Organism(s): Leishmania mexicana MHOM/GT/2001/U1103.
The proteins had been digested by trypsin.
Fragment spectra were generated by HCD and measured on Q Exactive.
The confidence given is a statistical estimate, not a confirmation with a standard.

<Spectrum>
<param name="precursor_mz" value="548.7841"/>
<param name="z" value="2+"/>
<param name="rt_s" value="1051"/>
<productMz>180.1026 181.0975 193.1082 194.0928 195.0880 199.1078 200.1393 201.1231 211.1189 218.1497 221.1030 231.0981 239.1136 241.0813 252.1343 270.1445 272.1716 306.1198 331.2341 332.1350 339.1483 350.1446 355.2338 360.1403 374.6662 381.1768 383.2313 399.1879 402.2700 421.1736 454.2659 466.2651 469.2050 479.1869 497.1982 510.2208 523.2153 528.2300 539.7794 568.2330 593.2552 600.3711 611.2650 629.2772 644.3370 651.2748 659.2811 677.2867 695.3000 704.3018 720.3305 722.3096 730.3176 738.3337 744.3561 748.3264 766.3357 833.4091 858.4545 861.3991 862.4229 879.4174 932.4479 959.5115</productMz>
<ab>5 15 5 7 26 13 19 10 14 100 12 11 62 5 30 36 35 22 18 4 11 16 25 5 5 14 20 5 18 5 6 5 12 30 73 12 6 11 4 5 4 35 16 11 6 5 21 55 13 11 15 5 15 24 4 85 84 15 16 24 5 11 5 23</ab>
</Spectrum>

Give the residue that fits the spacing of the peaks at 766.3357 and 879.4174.
The match is leucine or isoleucine (L/I): gap 113.0817, residue mass 113.0841.

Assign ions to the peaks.
181.0975 (int PT-H2O); 199.1078 (int PT); 200.1393 (y2-H2O); 201.1231 (y2-NH3); 211.1189 (a2); 218.1497 (y2); 221.1030 (b2-H2O); 231.0981 (int TE); 239.1136 (b2); 252.1343 (int PTA-H2O); 270.1445 (int PTA); 331.2341 (y3); 339.1483 (b6-H2O^2); 350.1446 (b3-H2O); 360.1403 (int TEE); 374.6662 (b7-H2O^2); 383.2313 (int PTAI); 399.1879 (int EPTA); 402.2700 (y4); 454.2659 (int PTAIA); 469.2050 (a4); 479.1869 (b4-H2O); 497.1982 (b4); 539.7794 (precursor-H2O^2); 600.3711 (y6); 677.2867 (b6-H2O); 695.3000 (b6); 748.3264 (b7-H2O); 766.3357 (b7); 858.4545 (y8); 879.4174 (b8); 932.4479 (b9-H2O); 959.5115 (y9)

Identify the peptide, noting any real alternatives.
HTEEPTAIAK (prob. 0.99)

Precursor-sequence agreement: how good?
The m/z calculates to 548.7853, so the error is -2.2 ppm.

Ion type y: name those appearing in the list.
y2, y3, y4, y6, y8 and y9.

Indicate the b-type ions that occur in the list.
b2, b4, b6, b7 and b8.

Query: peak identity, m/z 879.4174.
Ion b8 is the peak at m/z 879.4174: the first 8 residues (HTEEPTAI), charge 1+.